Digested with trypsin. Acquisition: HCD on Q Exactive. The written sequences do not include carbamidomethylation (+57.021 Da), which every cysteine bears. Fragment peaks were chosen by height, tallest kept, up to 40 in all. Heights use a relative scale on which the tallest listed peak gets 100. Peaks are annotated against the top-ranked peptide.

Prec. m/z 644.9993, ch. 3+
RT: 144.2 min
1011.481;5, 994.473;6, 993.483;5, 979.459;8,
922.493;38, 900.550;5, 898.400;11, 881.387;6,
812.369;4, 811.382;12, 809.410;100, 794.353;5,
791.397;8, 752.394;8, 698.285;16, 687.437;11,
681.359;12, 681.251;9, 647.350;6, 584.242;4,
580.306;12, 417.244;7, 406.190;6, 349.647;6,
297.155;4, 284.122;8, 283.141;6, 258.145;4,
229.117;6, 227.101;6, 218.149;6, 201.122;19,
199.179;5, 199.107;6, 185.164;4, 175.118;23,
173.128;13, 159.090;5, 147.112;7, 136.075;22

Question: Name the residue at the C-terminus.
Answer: Arginine [R].

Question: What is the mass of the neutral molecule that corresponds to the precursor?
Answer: 1931.976 Da, i.e. (m/z − 1.00728) × 3.

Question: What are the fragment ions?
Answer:
  136.075 imm(Y)
  159.090 imm(W)
  173.128 a2
  175.118 y1
  201.122 b2
  284.122 internal PGE
  417.244 y3
  580.306 y4
  584.242 internal PGEWN
  681.359 y5
  698.285 internal PGEWNN
  752.394 y6
  791.397 y7-H2O
  809.410 y7
  898.400 b8
  922.493 y8
  1011.481 b9

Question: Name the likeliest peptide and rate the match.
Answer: {"LSPGEWNNLIGATYIER": "99%"}

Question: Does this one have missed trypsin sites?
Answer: Missed cleavages: none.

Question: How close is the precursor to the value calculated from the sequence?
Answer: The error is +1.0 ppm relative to the theoretical m/z of 644.9987.

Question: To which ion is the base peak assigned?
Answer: It is y7 at m/z 809.410: the last 7 residues (GATYIER), charge 1+.

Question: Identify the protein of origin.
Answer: Threonine synthase-like 1 (Thnsl1, Q8BH55), residues 275 to 291.